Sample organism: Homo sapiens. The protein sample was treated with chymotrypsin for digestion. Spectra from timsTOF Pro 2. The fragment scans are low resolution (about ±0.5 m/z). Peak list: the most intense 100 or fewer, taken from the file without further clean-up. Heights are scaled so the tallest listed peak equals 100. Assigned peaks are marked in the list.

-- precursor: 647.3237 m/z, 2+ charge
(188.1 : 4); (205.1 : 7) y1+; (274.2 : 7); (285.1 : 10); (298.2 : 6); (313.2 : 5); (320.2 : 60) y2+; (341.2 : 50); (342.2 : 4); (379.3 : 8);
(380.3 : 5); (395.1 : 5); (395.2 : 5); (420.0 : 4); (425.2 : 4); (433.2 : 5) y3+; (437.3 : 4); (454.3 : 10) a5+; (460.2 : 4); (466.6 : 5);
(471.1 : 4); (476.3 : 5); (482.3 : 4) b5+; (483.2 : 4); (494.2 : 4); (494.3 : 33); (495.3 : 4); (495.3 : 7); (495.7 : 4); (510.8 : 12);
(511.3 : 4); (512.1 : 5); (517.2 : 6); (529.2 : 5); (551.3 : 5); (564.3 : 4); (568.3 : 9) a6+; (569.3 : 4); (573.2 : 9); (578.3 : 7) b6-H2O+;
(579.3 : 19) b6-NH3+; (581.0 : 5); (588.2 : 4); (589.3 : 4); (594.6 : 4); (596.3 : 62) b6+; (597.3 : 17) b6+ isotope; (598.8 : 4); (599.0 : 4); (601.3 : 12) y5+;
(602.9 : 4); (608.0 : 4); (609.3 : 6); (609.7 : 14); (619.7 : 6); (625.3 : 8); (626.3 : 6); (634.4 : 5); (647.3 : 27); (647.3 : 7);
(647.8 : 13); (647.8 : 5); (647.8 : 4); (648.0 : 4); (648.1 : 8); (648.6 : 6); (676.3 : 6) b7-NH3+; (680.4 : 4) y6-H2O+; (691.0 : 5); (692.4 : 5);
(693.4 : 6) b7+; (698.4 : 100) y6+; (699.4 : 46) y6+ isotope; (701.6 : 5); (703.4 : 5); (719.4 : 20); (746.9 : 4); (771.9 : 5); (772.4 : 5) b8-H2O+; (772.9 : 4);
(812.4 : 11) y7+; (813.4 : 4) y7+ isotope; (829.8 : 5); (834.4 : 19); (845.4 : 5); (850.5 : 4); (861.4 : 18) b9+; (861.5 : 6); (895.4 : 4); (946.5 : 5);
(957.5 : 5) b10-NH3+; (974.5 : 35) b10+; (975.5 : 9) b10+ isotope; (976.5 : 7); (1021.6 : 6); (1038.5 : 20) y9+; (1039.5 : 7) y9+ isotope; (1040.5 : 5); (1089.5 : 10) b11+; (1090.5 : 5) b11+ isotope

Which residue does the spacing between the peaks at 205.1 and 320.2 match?
The separation is 115.1, consistent with aspartate (D) at residue mass 115.0.

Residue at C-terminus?
Tryptophan, W.

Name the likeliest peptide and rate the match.
AALPENPPAIDW
Match probability: 99%